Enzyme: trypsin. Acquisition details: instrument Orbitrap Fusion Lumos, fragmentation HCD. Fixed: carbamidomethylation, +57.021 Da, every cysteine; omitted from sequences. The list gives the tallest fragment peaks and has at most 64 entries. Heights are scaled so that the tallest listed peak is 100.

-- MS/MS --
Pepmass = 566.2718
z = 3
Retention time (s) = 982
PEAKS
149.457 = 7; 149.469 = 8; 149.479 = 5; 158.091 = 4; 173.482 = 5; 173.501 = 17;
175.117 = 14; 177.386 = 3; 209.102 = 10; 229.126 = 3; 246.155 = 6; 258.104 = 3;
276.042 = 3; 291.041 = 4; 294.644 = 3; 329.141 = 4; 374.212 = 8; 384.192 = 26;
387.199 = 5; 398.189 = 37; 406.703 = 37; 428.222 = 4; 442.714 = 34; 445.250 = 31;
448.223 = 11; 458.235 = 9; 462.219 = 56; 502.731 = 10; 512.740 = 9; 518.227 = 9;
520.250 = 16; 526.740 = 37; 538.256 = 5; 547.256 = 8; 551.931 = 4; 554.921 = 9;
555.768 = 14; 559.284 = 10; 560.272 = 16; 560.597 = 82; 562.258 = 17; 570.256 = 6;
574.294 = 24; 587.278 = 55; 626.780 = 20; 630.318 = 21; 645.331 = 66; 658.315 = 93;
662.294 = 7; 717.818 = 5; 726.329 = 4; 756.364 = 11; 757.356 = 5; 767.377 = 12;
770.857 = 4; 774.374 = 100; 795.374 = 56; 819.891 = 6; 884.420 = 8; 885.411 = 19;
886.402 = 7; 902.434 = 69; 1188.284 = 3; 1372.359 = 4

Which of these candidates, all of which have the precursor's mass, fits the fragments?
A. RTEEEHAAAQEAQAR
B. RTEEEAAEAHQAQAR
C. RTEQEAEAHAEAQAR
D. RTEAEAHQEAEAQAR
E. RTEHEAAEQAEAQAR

Option: D; peptide: RTEAEAHQEAEAQAR. The counts of b and y ions that match are 12 for A, 9 for B, 13 for C, 23 for D and 17 for E.

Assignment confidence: near certain
Peak identities: y7 (774.374), b6 (658.315), precursor-NH3+++ (560.597), y8 (902.434), y6 (645.331), b7 (795.374), b8++ (462.219), b5 (587.278), b7++ (398.189), b9++ (526.740), y8-H2O++ (442.714), y4 (445.250), y5 (574.294), a6 (630.318), b11++ (626.780), y8-NH3 (885.411), b10++ (562.258), y9++ (520.250), precursor-H2O+++ (560.272), y1 (175.117), y10++ (555.768), a7 (767.377), y7-H2O (756.364), internal AH (209.102), a5 (559.284), b4 (458.235), b9-NH3++ (518.227), y8-H2O (884.420), y10-NH3++ (547.256), y3 (374.212), b12++ (662.294), b5-NH3 (570.256), y2 (246.155), b13-NH3++ (717.818), b3 (387.199), y14++ (770.857), b13++ (726.329), y1-NH3 (158.091), y4-NH3 (428.222), y2-NH3 (229.126)